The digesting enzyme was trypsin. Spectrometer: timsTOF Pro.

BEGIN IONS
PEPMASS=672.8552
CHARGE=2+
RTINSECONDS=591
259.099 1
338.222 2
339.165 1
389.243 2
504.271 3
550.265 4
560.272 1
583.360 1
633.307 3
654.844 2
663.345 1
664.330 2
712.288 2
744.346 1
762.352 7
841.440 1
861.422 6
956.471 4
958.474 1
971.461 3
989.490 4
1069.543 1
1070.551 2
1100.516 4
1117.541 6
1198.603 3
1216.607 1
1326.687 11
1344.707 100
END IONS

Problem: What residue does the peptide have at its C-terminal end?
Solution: Lysine, written K.

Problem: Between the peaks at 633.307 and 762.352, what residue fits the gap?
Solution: Difference 129.045, in line with glutamate (E) (residue mass 129.043).

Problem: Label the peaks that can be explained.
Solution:
m/z 338.222: b3-H2O
m/z 389.243: y3
m/z 504.271: y4
m/z 550.265: y9-H2O^2+
m/z 583.360: b5
m/z 633.307: y5
m/z 664.330: precursor-NH3^2+
m/z 744.346: y6-H2O
m/z 762.352: y6
m/z 841.440: b7
m/z 861.422: y7
m/z 956.471: b8
m/z 971.461: y8-H2O
m/z 989.490: y8
m/z 1069.543: b9
m/z 1100.516: y9-NH3
m/z 1117.541: y9
m/z 1198.603: b10
m/z 1216.607: y10
m/z 1344.707: precursor

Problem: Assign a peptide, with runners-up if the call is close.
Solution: KVQQVEEDLEK
Confidence: 0.99

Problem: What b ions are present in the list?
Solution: b5, b7, b8, b9 and b10.

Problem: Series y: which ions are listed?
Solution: y3, y4, y5, y6, y7, y8, y9 and y10.